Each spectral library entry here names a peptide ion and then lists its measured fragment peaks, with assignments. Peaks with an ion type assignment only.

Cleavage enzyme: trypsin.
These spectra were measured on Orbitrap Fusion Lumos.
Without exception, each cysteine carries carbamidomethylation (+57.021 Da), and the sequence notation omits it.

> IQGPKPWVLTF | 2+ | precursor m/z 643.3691
#1 120.081|26 imm(F)
#2 155.081|4 internal GP
#3 166.086|41 y1
#4 187.144|22 internal LT-CO
#5 197.129|5 internal LT-H2O
#6 215.139|23 internal LT
#7 225.124|11 b2-NH3
#8 226.155|13 internal PK
#9 242.150|31 b2
#10 249.124|14 y2-H2O
#11 256.144|5 internal PW-CO
#12 267.134|82 y2
#13 283.177|16 internal GPK
#14 284.139|25 internal PW
#15 299.172|7 b3
#16 362.209|8 y3-H2O
#17 383.208|34 internal PWV
#18 404.228|5 b7^2+
#19 453.763|4 b8^2+
#20 496.294|24 internal PWVL
#21 524.319|7 b5
#22 608.355|8 internal PKPWV
#23 744.408|5 y6-H2O
#24 762.419|6 y6
#25 790.423|5 b7-NH3
#26 807.454|37 b7
#27 878.523|30 a8
#28 888.509|6 b8-H2O
#29 889.501|19 b8-NH3
#30 906.520|100 b8
#31 991.607|7 a9
#32 1019.607|44 b9
#33 1026.576|9 y9-H2O
#34 1044.581|5 y9
Confidence: 99%

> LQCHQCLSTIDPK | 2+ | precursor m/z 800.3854
#1 147.113|18 y1
#2 225.123|2 b2-NH3
#3 226.155|17 y2-H2O
#4 242.150|8 b2
#5 244.166|100 y2
#6 266.124|4 internal HQ
#7 270.102|5 internal CH-CO
#8 289.097|3 internal QC
#9 298.097|7 internal CH
#10 359.192|3 y3
#11 385.153|2 b3-NH3
#12 402.181|10 b3
#13 417.201|2 internal STID
#14 426.156|10 internal QCH
#15 511.245|6 a4
#16 539.242|11 b4
#17 586.189|4 internal CHQC
#18 660.358|3 y6
#19 667.299|19 b5
#20 810.302|4 b6-NH3
#21 827.328|17 b6
#22 912.424|5 a7
#23 933.475|2 y8
#24 940.412|13 b7
#25 1009.432|6 b8-H2O
#26 1027.448|4 b8
#27 1061.537|4 y9
#28 1110.477|6 b9-H2O
#29 1128.502|4 b9
#30 1223.565|4 b10-H2O
#31 1338.611|2 b11-H2O
#32 1356.614|17 b11
Confidence: 99%

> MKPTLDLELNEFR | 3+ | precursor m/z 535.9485
#1 171.113|6 internal PT-CO
#2 175.119|15 y1
#3 181.097|5 internal PT-H2O
#4 197.128|6 internal TL-H2O
#5 199.108|8 internal PT
#6 201.123|9 internal LD-CO
#7 215.139|10 internal TL
#8 229.118|4 internal LD
#9 243.134|5 internal LE
#10 244.092|4 internal NE
#11 260.143|6 b2
#12 294.182|6 internal PTL-H2O
#13 305.161|5 y2-NH3
#14 312.191|5 internal PTL
#15 322.187|39 y2
#16 330.166|3 internal TLD
#17 427.219|58 internal PTLD
#18 433.220|3 y3-H2O
#19 451.231|20 y3
#20 540.301|10 internal PTLDL
#21 548.247|15 y4-NH3
#22 565.273|100 y4
#23 661.331|9 y5-NH3
#24 669.344|18 internal PTLDLE
#25 678.356|95 y5
#26 686.354|26 b6
#27 782.418|4 b7-NH3
#28 789.387|13 y6-H2O
#29 790.380|15 y6-NH3
#30 799.439|13 b7
#31 807.398|51 y6
#32 920.482|15 y7
#33 928.478|19 b8
#34 1035.508|11 y8
#35 1148.585|8 y9
Confidence: 99%

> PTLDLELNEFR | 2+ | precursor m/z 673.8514
#1 171.112|30 a2
#2 175.119|23 y1
#3 181.097|26 b2-H2O
#4 187.144|13 internal TL-CO
#5 197.128|6 internal TL-H2O
#6 199.107|31 b2
#7 201.123|14 internal LD-CO
#8 215.139|16 internal TL
#9 228.134|5 internal LN
#10 229.119|11 internal LD
#11 243.133|8 internal LE
#12 294.180|8 b3-H2O
#13 305.159|4 y2-NH3
#14 322.187|18 y2
#15 330.167|6 internal TLD
#16 358.161|5 internal DLE
#17 427.218|22 b4
#18 451.235|5 y3
#19 565.272|12 y4
#20 678.354|40 y5
#21 807.399|41 y6
#22 920.478|76 y7
#23 1035.503|94 y8
#24 1148.589|100 y9
#25 1232.599|5 y10-NH3
#26 1249.637|97 y10
Confidence: 99%